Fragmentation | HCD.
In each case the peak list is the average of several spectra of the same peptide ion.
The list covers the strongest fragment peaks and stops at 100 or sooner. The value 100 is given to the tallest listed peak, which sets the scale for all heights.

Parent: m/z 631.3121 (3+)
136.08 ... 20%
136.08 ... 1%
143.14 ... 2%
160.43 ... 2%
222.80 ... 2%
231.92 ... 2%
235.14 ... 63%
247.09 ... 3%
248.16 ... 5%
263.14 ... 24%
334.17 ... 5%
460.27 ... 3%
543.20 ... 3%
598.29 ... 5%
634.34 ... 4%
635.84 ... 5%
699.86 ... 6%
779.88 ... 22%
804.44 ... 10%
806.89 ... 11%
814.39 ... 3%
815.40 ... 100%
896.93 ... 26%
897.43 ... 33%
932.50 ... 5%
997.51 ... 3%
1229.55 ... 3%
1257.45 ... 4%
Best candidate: VYAC(+57.02)EVTHQGLSSP(+15.99)VTK
Posterior probability: 0.99
PTMs: carbamidomethylation on C4 and oxidation on P14
Explained intensity: 91%
Bonds covered: 9 of 16
Residues the ladder does not order: E5-H8, G10-L11, P14-V15, T16-K17
Peak annotations: imm(Y) 136.08, a2 235.14, y2 248.16, b2 263.14, b3 334.17, y4 460.27, y16^3 598.29, y6 634.34, y13^2 699.86, y14^2 779.88, y8 804.44, y15-NH3^2 806.89, y15^2 815.40, y16^2 896.93, y16^2 isotope 897.43, y9 932.50